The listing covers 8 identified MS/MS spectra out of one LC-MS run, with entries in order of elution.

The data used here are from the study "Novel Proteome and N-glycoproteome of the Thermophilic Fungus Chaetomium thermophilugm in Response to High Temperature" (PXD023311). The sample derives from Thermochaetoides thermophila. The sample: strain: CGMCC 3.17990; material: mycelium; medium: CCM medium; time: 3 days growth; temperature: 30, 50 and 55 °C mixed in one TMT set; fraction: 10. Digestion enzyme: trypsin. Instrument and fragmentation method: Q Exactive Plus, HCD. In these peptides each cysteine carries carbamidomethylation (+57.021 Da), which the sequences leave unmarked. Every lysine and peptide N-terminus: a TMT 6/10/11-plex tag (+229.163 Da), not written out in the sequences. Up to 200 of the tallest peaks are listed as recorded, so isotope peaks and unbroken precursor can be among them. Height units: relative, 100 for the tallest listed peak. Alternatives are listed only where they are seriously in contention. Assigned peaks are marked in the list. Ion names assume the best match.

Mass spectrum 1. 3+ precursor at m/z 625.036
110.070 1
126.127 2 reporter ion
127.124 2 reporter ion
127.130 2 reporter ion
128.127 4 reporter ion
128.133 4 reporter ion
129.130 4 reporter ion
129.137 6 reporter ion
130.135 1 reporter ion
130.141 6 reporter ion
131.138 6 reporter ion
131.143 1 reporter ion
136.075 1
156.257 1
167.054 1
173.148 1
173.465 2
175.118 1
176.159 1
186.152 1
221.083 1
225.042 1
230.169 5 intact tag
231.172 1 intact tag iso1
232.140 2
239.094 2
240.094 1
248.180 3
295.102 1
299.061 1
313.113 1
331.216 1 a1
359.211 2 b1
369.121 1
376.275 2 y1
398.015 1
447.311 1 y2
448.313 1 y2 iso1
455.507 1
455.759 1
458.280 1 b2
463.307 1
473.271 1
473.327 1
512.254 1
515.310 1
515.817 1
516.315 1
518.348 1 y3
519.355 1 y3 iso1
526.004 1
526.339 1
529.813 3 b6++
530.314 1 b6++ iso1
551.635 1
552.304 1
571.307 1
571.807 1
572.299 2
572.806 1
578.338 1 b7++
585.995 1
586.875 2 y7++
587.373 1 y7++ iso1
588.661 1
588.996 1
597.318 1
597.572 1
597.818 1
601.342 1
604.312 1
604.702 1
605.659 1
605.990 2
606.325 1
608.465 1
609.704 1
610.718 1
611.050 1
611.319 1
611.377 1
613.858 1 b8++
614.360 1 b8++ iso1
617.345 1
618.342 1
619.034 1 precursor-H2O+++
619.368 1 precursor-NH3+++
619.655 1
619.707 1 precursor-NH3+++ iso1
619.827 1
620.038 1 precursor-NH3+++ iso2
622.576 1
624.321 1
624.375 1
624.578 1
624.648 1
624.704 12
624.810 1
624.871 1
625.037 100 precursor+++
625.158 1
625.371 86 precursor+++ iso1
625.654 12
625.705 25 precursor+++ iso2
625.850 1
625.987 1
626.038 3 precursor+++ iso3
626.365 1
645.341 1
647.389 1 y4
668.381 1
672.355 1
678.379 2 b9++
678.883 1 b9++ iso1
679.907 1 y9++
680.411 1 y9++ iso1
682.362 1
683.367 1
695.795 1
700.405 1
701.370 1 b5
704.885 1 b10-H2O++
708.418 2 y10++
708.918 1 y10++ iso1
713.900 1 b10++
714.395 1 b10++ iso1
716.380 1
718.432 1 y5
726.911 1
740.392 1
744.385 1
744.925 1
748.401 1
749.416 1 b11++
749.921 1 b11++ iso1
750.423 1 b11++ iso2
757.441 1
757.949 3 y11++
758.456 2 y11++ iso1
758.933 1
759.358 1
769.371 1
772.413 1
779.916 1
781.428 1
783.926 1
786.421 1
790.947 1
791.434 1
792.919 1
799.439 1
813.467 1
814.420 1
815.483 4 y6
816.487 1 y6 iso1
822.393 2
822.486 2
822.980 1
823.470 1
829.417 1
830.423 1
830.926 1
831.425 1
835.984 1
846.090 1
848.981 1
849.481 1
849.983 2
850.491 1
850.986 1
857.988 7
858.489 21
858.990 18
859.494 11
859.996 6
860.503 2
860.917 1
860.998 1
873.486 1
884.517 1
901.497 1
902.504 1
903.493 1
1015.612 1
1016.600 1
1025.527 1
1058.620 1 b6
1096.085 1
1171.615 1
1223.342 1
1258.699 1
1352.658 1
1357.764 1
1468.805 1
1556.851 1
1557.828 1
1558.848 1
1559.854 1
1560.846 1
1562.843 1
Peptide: EVGGEKPAEAAK, probability 99%
Bond coverage: 10 of 11; Protein's organism: Chaetomium thermophilum

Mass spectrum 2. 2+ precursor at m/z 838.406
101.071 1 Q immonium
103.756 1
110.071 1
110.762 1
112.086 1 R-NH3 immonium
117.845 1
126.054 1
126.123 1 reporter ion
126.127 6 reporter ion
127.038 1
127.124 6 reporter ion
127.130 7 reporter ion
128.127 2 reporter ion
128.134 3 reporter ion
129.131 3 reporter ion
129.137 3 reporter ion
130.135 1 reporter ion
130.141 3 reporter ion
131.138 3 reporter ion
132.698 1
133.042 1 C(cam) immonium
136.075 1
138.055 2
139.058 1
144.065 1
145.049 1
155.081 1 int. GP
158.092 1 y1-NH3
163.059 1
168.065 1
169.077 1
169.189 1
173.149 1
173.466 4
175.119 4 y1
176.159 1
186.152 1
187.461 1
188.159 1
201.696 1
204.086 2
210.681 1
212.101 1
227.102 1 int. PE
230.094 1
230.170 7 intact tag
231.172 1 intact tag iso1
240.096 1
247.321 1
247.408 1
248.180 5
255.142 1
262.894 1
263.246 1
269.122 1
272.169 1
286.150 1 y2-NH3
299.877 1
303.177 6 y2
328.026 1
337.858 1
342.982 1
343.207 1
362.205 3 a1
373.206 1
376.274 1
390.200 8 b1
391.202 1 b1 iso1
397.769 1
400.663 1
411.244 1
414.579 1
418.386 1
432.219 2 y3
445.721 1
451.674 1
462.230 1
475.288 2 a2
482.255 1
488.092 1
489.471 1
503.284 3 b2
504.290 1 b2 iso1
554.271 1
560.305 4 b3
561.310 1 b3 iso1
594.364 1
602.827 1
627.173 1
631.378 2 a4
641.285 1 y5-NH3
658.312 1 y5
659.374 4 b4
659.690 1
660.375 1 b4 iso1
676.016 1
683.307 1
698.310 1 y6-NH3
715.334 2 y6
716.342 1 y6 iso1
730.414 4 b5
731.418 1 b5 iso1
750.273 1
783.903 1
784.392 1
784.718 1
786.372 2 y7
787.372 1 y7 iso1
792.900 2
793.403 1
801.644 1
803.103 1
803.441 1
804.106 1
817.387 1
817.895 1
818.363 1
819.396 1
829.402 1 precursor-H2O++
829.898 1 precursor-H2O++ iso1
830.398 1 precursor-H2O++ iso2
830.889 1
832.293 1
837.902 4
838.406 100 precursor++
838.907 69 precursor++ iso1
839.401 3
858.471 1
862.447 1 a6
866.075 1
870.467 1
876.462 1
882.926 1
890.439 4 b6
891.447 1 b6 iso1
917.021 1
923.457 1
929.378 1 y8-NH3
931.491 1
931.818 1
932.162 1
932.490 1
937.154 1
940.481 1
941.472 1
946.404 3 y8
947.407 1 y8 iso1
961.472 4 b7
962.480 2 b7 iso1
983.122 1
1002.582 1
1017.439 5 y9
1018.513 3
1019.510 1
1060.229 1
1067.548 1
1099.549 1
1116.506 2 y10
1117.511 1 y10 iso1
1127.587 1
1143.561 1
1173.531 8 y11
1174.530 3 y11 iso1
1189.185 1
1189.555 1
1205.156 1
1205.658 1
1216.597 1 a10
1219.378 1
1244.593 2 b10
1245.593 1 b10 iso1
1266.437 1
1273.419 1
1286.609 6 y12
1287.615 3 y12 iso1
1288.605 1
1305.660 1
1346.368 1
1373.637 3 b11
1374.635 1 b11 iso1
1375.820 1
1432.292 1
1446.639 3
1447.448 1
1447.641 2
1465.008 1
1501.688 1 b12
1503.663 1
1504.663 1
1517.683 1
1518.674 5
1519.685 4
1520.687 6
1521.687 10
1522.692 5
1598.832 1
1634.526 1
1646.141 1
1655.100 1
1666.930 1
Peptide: CIGVACAGPEEQR, probability 99%
Bond coverage: 11 of 12; Protein's organism: Chaetomium thermophilum

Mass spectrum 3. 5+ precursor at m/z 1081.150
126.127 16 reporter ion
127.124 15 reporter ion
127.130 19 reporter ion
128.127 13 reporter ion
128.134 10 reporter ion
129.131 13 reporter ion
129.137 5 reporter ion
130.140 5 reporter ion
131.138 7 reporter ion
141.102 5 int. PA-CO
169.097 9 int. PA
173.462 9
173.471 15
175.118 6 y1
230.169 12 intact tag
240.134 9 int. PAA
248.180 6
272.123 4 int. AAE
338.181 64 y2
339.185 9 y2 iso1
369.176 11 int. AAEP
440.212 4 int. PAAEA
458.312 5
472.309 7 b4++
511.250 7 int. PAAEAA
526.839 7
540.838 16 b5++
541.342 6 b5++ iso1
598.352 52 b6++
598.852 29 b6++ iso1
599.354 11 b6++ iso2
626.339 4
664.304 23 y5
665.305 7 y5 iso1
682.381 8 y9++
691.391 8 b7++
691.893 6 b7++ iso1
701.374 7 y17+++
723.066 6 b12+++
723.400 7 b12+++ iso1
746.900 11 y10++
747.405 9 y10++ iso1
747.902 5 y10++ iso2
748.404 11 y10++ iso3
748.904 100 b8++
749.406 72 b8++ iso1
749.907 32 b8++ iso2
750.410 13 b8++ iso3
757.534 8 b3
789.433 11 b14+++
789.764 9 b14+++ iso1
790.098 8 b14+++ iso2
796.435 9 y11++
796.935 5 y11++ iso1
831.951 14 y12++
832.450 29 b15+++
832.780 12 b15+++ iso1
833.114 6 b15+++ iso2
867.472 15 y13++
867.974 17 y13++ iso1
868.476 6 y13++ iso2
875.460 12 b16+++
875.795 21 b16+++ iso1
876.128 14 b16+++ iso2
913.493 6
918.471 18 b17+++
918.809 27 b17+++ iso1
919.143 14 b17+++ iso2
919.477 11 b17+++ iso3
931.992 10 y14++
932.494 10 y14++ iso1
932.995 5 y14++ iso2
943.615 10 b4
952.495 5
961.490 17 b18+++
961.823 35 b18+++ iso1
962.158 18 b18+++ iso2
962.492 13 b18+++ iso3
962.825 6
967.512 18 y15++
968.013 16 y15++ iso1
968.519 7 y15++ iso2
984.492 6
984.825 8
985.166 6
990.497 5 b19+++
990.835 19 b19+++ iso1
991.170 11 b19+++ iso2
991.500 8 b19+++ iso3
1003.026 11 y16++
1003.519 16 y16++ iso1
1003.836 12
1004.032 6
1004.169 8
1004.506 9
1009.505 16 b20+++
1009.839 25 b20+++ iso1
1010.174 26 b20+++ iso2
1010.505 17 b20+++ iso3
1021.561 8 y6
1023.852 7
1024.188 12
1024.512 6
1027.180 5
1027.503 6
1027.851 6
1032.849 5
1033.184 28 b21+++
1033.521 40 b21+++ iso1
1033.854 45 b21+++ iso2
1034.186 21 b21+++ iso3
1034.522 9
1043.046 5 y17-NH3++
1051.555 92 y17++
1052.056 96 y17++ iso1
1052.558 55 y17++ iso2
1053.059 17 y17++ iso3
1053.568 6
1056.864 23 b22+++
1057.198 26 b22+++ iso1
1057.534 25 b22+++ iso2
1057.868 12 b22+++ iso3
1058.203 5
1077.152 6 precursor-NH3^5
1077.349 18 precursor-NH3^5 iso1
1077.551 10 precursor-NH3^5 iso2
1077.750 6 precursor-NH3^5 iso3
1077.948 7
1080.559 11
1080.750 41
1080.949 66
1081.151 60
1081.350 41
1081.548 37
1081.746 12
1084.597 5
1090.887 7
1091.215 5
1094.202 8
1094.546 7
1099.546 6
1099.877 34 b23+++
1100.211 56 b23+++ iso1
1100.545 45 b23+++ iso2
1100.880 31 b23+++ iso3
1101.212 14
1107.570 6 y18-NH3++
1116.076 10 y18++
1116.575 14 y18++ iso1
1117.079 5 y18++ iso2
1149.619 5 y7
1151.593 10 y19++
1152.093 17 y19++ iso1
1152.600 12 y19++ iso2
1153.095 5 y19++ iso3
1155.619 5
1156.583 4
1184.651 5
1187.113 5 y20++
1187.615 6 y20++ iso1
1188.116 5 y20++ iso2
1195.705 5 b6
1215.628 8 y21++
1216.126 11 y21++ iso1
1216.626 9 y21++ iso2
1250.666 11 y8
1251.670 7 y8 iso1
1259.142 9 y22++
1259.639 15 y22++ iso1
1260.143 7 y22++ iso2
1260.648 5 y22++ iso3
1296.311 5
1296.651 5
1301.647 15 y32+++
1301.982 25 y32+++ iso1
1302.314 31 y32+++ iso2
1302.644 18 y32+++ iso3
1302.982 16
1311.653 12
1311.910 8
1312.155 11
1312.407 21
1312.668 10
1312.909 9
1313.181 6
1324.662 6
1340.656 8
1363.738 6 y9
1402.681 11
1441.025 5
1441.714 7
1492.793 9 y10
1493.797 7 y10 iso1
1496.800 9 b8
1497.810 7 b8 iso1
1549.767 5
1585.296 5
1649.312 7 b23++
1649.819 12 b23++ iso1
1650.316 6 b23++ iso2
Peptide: KGLWHDWDPSKEAQEEEESGAAEPAAEAAVEITQKPNDYR picked at isotope +3, probability 95%
Bond coverage: 31 of 39; Protein's organism: Chaetomium thermophilum

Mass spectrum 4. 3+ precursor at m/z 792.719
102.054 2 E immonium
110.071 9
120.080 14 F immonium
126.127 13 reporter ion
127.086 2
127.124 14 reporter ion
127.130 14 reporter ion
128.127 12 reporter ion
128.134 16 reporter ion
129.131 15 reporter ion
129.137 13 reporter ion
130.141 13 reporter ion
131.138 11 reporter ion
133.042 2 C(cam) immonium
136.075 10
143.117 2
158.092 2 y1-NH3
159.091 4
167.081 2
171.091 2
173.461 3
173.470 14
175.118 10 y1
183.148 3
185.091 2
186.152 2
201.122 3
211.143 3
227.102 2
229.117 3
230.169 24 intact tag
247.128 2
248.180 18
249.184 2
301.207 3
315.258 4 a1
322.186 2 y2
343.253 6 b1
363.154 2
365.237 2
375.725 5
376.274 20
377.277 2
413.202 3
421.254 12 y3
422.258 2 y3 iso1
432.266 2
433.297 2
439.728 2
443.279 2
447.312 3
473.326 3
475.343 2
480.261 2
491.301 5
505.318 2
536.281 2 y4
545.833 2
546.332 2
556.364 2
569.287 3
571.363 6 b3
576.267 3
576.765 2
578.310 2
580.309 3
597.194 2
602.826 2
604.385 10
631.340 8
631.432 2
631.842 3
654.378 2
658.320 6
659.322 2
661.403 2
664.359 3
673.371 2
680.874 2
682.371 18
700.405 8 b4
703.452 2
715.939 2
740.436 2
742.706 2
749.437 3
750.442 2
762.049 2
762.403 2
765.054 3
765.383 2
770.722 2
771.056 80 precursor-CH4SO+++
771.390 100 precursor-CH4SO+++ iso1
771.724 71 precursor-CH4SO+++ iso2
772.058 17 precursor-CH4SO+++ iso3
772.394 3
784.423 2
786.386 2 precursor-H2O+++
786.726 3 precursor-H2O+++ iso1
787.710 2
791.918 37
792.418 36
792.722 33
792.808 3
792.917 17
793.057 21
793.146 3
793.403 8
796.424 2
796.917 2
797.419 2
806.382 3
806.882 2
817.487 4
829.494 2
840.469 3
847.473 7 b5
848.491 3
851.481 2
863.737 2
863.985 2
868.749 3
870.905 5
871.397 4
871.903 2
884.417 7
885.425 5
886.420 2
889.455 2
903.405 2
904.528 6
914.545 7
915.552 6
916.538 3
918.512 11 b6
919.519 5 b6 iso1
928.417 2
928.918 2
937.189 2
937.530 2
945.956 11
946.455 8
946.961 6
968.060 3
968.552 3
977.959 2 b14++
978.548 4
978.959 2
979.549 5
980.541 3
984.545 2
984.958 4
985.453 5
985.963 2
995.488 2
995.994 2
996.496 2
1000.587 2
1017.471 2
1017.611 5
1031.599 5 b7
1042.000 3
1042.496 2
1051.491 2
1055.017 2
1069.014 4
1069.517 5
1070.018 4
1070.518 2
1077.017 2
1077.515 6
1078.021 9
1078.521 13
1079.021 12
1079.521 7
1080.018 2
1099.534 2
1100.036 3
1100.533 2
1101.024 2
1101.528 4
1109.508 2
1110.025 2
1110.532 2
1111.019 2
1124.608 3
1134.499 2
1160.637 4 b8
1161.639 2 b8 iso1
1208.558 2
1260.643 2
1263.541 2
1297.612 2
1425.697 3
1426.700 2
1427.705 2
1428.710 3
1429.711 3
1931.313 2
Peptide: ILDEFAIECSM[Oxidation]REDVFR picked at isotope +1, probability 85% / something else, probability 15%
Bond coverage: 11 of 16; Protein's organism: Chaetomium thermophilum

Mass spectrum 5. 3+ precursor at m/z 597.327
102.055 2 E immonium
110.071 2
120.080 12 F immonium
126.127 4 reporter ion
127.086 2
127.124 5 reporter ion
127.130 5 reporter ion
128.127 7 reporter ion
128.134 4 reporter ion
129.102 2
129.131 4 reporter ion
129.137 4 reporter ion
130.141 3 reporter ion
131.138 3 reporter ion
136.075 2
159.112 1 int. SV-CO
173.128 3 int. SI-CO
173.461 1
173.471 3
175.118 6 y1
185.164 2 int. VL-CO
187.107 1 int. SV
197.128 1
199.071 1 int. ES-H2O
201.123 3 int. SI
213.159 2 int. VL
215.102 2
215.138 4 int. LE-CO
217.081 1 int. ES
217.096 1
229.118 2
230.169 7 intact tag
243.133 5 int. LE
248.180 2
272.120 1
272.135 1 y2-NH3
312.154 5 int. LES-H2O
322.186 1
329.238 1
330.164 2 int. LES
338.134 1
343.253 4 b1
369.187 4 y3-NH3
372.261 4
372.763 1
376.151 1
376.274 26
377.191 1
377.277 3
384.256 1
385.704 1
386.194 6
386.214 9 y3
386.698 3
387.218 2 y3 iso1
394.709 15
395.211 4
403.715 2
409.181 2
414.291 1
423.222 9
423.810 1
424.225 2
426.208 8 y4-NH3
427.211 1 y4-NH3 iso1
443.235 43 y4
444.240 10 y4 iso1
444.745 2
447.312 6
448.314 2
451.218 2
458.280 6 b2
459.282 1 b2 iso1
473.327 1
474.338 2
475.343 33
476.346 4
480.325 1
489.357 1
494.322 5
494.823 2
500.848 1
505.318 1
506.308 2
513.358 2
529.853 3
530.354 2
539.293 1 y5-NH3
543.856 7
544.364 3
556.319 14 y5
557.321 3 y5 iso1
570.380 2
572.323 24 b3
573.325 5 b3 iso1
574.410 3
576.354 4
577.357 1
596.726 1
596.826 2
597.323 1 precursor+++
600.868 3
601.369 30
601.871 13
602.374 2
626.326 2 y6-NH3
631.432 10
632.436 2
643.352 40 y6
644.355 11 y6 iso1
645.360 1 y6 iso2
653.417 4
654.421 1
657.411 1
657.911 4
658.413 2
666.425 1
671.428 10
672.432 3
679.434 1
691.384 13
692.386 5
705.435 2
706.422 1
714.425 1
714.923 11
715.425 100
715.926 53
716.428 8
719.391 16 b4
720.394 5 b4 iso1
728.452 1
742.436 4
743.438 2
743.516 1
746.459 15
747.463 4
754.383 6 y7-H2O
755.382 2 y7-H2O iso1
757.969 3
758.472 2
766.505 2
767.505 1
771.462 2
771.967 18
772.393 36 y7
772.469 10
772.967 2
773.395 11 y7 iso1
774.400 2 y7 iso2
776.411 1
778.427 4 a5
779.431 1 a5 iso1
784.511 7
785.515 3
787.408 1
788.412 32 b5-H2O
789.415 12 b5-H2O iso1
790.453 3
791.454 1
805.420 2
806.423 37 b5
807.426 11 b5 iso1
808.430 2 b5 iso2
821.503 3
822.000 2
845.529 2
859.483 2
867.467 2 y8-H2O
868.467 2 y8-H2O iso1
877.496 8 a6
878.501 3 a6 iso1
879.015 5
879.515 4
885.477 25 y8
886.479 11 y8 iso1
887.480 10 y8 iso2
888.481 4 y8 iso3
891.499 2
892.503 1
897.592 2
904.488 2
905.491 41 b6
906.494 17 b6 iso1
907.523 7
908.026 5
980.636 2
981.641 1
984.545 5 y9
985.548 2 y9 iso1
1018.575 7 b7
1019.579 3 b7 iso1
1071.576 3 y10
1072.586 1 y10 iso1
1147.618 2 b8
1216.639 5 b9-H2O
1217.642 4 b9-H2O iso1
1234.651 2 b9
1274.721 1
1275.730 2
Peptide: LN[Deamidated]NFSVLESIGPNR, probability 95%
Bond coverage: 12 of 13; Protein's organism: Chaetomium thermophilum

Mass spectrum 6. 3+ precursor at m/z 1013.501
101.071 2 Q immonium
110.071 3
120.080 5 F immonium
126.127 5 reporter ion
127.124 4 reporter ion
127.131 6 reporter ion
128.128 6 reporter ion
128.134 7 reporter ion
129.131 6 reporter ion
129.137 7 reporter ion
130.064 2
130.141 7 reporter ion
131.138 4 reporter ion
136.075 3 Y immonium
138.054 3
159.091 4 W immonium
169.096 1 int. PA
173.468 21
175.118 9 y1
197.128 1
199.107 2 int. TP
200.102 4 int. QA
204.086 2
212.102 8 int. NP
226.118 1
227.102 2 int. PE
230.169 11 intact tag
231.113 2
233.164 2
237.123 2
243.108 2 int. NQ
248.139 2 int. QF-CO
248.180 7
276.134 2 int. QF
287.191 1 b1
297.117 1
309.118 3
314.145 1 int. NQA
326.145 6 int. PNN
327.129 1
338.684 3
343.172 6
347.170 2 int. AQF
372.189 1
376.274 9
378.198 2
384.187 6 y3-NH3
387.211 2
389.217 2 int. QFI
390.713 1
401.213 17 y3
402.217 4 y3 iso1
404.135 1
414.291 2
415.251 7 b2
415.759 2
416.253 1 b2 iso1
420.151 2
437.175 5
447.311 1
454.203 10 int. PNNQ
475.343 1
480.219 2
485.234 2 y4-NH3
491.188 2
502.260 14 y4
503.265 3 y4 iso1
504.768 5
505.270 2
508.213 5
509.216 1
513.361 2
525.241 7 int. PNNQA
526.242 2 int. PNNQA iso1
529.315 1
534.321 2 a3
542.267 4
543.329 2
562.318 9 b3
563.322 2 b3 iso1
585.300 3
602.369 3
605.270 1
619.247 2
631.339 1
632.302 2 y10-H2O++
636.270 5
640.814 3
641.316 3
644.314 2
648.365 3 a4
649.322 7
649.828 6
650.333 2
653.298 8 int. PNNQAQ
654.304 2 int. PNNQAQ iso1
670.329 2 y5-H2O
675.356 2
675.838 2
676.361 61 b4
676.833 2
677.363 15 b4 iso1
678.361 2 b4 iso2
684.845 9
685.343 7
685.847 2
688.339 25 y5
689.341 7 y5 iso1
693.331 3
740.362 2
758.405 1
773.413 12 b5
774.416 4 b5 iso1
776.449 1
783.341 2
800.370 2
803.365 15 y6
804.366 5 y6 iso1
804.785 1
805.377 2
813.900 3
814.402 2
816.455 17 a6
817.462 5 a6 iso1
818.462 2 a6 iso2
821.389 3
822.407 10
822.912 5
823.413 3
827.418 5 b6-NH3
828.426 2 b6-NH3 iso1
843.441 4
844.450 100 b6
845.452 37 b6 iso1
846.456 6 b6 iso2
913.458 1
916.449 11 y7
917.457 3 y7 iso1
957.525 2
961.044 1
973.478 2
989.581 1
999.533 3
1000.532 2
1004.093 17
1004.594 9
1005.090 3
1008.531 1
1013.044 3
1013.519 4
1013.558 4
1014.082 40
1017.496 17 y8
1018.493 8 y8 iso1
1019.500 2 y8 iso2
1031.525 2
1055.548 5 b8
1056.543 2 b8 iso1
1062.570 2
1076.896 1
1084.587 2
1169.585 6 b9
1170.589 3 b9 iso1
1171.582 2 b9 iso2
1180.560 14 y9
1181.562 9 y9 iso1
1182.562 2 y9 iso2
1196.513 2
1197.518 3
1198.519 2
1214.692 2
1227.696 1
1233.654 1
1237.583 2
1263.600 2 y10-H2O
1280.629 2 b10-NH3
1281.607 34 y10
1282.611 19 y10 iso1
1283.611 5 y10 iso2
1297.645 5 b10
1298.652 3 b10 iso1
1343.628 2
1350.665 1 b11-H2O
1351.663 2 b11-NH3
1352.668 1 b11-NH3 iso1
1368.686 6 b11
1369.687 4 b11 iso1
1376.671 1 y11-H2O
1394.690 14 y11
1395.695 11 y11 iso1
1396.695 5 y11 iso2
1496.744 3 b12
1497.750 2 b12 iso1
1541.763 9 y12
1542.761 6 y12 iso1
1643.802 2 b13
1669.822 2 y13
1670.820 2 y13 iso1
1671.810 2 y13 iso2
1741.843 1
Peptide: GQFNPAPNNQAQFITYTIDWTPER picked at isotope +1, probability 99%
Bond coverage: 21 of 23; Protein's organism: Chaetomium thermophilum

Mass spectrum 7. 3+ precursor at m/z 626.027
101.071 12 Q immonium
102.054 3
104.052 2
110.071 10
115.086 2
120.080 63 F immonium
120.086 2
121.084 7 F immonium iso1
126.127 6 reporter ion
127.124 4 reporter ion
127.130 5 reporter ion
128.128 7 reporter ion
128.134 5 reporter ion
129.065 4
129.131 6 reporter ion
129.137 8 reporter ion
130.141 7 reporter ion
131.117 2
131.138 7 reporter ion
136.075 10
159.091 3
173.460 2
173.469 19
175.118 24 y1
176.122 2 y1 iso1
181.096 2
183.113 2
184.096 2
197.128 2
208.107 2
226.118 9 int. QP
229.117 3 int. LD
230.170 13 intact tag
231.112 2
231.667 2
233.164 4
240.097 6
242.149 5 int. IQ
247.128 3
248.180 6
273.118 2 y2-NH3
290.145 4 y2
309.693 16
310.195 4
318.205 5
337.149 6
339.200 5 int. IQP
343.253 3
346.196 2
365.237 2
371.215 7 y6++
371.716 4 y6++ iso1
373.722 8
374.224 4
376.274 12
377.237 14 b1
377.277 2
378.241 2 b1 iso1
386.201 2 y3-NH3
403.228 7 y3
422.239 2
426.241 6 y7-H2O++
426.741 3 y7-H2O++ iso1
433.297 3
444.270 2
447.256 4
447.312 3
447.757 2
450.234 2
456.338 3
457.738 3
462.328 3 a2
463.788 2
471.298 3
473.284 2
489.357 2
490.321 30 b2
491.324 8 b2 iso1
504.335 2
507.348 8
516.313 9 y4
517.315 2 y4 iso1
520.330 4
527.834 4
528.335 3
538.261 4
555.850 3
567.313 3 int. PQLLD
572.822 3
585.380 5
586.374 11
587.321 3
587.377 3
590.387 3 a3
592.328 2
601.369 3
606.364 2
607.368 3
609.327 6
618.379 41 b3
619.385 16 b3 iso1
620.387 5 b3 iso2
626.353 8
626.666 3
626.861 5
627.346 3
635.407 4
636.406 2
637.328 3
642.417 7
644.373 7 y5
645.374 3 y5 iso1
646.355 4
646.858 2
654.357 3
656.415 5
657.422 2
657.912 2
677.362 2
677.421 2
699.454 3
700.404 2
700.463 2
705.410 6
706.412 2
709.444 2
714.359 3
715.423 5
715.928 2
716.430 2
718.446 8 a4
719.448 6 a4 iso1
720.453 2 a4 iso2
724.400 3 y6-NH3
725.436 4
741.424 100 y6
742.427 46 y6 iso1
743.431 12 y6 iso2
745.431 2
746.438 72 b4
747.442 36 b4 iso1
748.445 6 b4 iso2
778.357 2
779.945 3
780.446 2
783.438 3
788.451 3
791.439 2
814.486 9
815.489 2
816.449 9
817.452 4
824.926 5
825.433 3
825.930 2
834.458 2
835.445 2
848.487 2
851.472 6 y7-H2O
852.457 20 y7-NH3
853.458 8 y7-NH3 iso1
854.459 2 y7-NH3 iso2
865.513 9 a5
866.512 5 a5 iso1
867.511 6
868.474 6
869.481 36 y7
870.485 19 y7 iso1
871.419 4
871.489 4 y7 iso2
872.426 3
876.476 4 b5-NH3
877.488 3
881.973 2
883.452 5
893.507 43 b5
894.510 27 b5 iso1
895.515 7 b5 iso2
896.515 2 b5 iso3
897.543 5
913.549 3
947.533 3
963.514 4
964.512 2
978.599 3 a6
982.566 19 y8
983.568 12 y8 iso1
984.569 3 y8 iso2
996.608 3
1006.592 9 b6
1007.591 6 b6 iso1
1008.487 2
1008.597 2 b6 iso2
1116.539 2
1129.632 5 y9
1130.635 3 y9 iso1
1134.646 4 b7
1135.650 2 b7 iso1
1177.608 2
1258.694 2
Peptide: FIQQFIQPQLLDR picked at isotope +1, probability 99%
Bond coverage: 12 of 12; Protein's organism: Chaetomium thermophilum

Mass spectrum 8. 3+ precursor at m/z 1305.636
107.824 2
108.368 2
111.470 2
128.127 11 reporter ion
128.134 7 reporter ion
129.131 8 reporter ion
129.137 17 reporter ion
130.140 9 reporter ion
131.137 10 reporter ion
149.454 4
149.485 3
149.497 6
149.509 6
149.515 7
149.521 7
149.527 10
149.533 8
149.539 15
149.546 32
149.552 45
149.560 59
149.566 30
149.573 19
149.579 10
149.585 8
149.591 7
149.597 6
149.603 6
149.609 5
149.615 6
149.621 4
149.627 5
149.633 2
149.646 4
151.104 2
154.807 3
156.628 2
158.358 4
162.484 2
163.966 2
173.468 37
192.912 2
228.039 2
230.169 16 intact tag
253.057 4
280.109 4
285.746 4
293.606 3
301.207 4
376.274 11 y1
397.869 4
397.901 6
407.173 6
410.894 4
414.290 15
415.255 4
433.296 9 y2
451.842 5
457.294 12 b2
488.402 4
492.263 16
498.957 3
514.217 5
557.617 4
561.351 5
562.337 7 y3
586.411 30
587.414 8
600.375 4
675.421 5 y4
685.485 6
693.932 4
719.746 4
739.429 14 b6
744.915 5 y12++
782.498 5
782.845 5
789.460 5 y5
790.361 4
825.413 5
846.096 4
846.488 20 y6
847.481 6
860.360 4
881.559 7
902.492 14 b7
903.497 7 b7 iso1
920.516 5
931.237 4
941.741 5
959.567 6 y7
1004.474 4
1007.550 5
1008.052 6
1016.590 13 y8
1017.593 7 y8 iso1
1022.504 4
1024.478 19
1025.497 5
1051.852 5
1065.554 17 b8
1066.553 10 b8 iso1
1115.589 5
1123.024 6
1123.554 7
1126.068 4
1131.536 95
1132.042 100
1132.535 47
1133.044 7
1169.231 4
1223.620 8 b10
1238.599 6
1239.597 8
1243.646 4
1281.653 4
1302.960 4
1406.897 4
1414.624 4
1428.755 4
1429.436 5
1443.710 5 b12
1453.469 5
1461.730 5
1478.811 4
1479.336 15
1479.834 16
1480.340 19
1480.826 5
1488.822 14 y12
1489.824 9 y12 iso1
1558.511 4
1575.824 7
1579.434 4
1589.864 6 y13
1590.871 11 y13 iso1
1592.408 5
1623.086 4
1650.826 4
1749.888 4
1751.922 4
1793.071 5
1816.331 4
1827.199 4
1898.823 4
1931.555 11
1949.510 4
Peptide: LNPGGAYYGTGYCDAQCFVTPFIN[Deamidated]GIGNIEGK picked at isotope +2, probability 90%
Bond coverage: 16 of 31; Protein's organism: Chaetomium thermophilum